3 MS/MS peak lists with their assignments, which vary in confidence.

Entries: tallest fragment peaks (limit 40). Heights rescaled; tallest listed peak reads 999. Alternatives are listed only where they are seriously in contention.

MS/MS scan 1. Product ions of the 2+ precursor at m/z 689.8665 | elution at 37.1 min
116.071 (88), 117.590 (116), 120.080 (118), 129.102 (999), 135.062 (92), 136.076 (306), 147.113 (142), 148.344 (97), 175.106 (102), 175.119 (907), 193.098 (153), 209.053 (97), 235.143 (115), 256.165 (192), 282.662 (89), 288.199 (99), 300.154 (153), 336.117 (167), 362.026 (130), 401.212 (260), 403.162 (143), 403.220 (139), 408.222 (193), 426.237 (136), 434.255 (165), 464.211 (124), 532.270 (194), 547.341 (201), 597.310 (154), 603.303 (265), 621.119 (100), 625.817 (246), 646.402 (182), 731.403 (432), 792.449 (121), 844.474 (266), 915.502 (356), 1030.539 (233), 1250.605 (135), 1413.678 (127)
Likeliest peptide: KGYDALKAELDR
Confidence: secure, 99%
Mods: none
Precursor error: -4.9 ppm
Bond coverage: 10 of 11
Stretches of unproven order: L10-D11
Assignments: 136.08 (imm(Y)); 175.12 (y1); 300.15 (internal DAL); 336.12 (internal GYD); 403.22 (y3); 464.21 (b4); 532.27 (y4); 597.31 (y10²⁺); 603.30 (y5); 625.82 (y11²⁺); 731.40 (y6); 844.47 (y7); 915.50 (y8); 1030.54 (y9); 1250.61 (y11)

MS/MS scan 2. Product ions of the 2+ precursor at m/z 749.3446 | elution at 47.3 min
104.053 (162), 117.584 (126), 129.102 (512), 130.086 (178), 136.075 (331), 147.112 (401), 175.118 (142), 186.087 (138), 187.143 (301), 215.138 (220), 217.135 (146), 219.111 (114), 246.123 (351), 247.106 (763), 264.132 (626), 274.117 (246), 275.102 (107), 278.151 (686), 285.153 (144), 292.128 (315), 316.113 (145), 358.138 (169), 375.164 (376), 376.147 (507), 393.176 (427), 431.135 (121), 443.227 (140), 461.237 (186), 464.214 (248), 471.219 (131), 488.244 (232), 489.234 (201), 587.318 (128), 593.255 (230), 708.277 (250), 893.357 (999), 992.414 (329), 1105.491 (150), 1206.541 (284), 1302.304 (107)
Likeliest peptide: QYTLVGQDEDAMK
Confidence: uncertain, 45%
Alternative assignments: QYTLVGQDEADMK [outside chance, 30%]; anything else [outside chance, 25%]
The order of two neighbouring residues is in doubt.
Assignments for the leading candidate: 104.05 (imm(M)); 129.10 (y1-H2O); 130.09 (y1-NH3); 136.08 (imm(Y)); 147.11 (y1); 186.09 (internal GQ); 187.14 (internal TL-CO); 215.14 (internal TL); 264.13 (a2); 274.12 (b2-H2O); 275.10 (b2-NH3); 278.15 (y2); 285.15 (internal VGQ); 292.13 (b2); 316.11 (internal EDA); 375.16 (b3-H2O); 376.15 (b3-NH3); 393.18 (b3); 431.14 (internal DEDA); 464.21 (y4); 488.24 (b4-H2O); 489.23 (b4-NH3); 587.32 (b5-H2O); 593.26 (y5); 708.28 (y6); 893.36 (y8)

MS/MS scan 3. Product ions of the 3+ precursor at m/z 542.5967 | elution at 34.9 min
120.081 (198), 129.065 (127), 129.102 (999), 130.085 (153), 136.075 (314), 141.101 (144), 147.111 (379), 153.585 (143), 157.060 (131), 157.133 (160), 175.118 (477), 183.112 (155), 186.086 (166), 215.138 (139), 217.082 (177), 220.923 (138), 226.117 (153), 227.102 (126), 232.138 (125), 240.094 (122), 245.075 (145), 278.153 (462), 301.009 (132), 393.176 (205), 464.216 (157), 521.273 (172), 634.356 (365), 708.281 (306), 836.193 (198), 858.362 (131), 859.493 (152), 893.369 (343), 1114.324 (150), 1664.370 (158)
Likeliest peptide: KQYTLVGQDEADMK
Confidence: secure, 99%
Mods: none
Precursor error: -5.2 ppm
Bond coverage: 8 of 13
Stretches of unproven order: K1-T4, G7-Q8, D9-E10
Assignments: 120.08 (b2-H2O²⁺); 129.10 (y1-H2O); 130.09 (y1-NH3); 136.08 (imm(Y)); 147.11 (y1); 186.09 (internal GQ); 215.14 (internal TL); 217.08 (internal DE-CO); 245.08 (internal DE); 278.15 (y2); 393.18 (y3); 464.22 (y4); 521.27 (b4); 634.36 (b5); 708.28 (y6); 893.37 (y8)

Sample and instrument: Origin (species): Nitrospira moscoviensis. Protease: trypsin. Instrument of acquisition: Q Exactive.